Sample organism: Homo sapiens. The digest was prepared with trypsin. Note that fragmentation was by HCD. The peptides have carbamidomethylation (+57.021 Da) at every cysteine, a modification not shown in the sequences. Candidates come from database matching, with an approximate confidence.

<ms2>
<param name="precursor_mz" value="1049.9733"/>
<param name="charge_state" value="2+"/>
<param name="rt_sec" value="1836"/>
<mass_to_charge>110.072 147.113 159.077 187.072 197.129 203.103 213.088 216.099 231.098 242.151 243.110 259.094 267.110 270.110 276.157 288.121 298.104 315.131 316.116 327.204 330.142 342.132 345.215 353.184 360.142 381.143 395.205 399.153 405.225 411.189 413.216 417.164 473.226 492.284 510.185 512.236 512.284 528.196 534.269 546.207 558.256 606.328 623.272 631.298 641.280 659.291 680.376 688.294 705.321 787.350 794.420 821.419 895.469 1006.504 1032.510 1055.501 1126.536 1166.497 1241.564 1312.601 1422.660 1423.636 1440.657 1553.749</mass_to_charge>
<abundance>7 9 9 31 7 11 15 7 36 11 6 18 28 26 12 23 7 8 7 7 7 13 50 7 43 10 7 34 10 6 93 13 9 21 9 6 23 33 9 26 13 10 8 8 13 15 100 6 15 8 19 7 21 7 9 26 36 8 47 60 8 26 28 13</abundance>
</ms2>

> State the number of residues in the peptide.
19 residues long.

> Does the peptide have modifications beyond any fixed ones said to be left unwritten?
Yes, it bears deamidation on N9.

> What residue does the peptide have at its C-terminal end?
K = lysine.

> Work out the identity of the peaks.
110.072 is imm. H, 147.113 is y1, 159.077 is a2, 187.072 is b2, 203.103 is int. ET-CO, 213.088 is int. ET-H2O, 216.099 is int. TN, 231.098 is int. ET, 242.151 is int. LQ, 259.094 is int. EE, 267.110 is int. HE, 270.110 is b3-H2O, 276.157 is y2, 288.121 is b3, 315.131 is int. QAN[+0.9840], 342.132 is int. ETE-H2O, 360.142 is int. ETE, 395.205 is y3-H2O, 399.153 is b4-H2O, 405.225 is int. PAVH, 413.216 is y3, 417.164 is b4, 473.226 is int. TEEL, 512.284 is y4, 528.196 is b5-H2O, 534.269 is int. PAVHE, 546.207 is b5, 631.298 is a6, 641.280 is b6-H2O, 659.291 is b6, 680.376 is y6, 787.350 is b7, 794.420 is y7, 895.469 is y8, 1055.501 is y9, 1126.536 is y10, 1241.564 is y11, 1312.601 is y12, 1422.660 is y13-H2O, 1423.636 is y13-NH3, 1440.657 is y13, 1553.749 is y14

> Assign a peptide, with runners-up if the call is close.
GETEELQAN[+0.9840]ACTNPAVHEK
P(correct): 99%
Also possible: -

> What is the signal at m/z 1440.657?
m/z 1440.657 is identified as y13, representing the last 13 residues (QANACTNPAVHEK), charge 1+.

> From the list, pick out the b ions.
b2, b3, b4, b5, b6 and b7.

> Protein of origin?
Ubiquinone biosynthesis O-methyltransferase, mitochondrial (COQ3, Q9NZJ6), residues 348 to 366.

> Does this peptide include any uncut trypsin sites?
No site was missed.